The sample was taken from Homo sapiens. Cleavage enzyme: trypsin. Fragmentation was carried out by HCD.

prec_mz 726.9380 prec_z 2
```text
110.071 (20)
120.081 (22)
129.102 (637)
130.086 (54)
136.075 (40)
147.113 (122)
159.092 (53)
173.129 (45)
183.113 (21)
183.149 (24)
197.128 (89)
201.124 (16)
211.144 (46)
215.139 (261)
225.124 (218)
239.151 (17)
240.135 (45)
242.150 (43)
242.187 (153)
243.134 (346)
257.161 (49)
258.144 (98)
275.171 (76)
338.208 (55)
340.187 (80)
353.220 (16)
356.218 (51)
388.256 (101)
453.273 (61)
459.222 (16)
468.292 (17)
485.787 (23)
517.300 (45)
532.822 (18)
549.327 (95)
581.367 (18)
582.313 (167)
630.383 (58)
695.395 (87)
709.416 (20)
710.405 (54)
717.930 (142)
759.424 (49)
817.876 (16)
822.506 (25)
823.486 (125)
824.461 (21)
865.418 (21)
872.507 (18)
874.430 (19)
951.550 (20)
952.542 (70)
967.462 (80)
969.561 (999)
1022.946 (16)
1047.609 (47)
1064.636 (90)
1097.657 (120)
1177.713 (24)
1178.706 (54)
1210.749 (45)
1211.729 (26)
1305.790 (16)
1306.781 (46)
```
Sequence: [Acetyl]-SLLKPLELELQK (confident, 99%)
Mods: acetylation on the N-terminus | Molecular formula: C67H117N15O20 | Mass error: +1.0 ppm | Share of listed intensity explained: 83% | From protein: Glucoside xylosyltransferase 1 (GXYLT1, Q4G148) | Neutral mass: 1451.861 Da | Order not shown by the fragments: S1-L2
Ion assignments: 969.561 -> y8; 129.102 -> y1-H2O; 243.134 -> b2; 215.139 -> a2; 225.124 -> b2-H2O; 582.313 -> int. PLELE; 242.187 -> int. LK; 717.930 -> precursor-H2O²⁺; 823.486 -> b7; 147.113 -> y1; 1097.657 -> y9; 388.256 -> y3; 258.144 -> y2-NH3; 549.327 -> y9²⁺; 695.395 -> int. PLELEL; 340.187 -> int. PLE; 275.171 -> y2; 952.542 -> y8-NH3; 453.273 -> int. PLEL; 630.383 -> y5; 338.208 -> b3-H2O; 1178.706 -> b10; 130.086 -> y1-NH3; 356.218 -> b3; 759.424 -> y6; 257.161 -> y2-H2O; 1047.609 -> b9-H2O; 211.144 -> int. PL; 517.300 -> y4; 1210.749 -> y10; 242.150 -> int. LQ; 183.149 -> int. PL-CO; 951.550 -> y8-H2O; 581.367 -> b5; 872.507 -> y7